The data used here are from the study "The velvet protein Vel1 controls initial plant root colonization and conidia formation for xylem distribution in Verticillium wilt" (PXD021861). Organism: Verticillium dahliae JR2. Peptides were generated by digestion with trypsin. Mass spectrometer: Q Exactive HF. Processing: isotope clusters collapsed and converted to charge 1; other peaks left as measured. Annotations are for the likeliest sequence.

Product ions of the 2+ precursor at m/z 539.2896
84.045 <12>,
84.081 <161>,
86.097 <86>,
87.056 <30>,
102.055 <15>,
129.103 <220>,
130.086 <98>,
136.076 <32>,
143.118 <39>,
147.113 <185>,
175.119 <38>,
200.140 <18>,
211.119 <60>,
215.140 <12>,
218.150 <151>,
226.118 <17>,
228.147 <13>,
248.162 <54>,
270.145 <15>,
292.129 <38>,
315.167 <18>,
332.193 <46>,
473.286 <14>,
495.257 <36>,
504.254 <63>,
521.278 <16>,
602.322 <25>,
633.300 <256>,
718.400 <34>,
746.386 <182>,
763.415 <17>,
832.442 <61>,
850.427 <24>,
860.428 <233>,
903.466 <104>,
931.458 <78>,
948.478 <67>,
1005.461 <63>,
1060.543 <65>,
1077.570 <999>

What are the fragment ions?
Imm-E-H2O (84.045), Imm-K-NH3 (84.081), Imm-L/I (86.097), Imm-N (87.056), Imm-E (102.055), y1-H2O+ (129.103), y1-NH3+ (130.086), y1+ (147.113), y2-H2O+ (200.140), b2-NH3+ (211.119), y2+ (218.150), b2+ (228.147), y3-NH3+ (315.167), y3+ (332.193), y8-NH3++ (495.257), b4+ (504.254), b5+ (633.300), b6+ (746.386), y7+ (850.427), b7+ (860.428), a8+ (903.466), b8+ (931.458), prec+ (1077.570)

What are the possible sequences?
1. ARFEELNAK (high)

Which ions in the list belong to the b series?
b2, b4, b5, b6, b7 and b8.

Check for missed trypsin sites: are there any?
1 skipped, after R2.